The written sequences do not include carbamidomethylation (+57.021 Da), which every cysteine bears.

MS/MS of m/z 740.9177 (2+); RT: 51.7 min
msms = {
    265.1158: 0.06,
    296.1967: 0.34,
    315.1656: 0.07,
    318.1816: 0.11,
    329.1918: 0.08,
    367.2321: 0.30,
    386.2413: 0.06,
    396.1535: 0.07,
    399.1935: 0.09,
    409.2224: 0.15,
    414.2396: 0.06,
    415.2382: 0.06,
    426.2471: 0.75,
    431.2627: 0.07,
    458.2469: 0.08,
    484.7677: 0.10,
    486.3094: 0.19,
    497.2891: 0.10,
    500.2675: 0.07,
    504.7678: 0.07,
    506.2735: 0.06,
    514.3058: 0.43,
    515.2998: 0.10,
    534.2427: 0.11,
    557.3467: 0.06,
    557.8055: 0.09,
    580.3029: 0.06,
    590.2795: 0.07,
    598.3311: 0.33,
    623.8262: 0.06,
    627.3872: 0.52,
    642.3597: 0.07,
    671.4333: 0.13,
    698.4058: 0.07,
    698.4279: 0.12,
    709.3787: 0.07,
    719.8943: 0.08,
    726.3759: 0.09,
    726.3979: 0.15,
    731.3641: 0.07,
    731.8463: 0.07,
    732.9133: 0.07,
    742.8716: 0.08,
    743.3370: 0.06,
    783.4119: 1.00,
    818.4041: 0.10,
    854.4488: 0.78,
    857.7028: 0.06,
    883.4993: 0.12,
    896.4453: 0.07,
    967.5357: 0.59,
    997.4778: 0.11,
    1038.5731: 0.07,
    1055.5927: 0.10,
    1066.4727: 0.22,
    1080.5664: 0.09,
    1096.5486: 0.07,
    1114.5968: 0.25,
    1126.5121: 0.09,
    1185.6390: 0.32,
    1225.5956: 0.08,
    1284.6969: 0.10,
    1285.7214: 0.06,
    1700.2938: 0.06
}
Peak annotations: b3 = 296.1967; internal VAF = 318.1816; y3 = 329.1918; b4 = 367.2321; y4-NH3 = 409.2224; y4 = 426.2471; internal VAFI = 431.2627; a5 = 486.3094; y5 = 497.2891; b5 = 514.3058; y11²⁺ = 557.8055; y6 = 598.3311; b6 = 627.3872; b7 = 698.4279; y7 = 726.3979; y8 = 783.4119; y9 = 854.4488; b9 = 883.4993; y10 = 967.5357; b11-NH3 = 1038.5731; b11 = 1055.5927; y11 = 1114.5968; y12 = 1185.6390; y13 = 1284.6969
Possible identities:
1. PVVAFIAGQTAPPGR [0.99]
Elemental formula: C68H109N19O18; Theoretical neutral mass: 1479.8198 Da; Precursor mass error: +0.7 ppm; Cleavages seen: 11 of 14; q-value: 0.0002; Precursor neutral mass: 1479.821 Da; Residues the ladder does not order: P1-V2, P13-R15

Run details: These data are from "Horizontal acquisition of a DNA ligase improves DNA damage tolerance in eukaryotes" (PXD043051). Species sampled: Adineta vaga. The sample was digested using trypsin. The instrument was timsTOF Pro.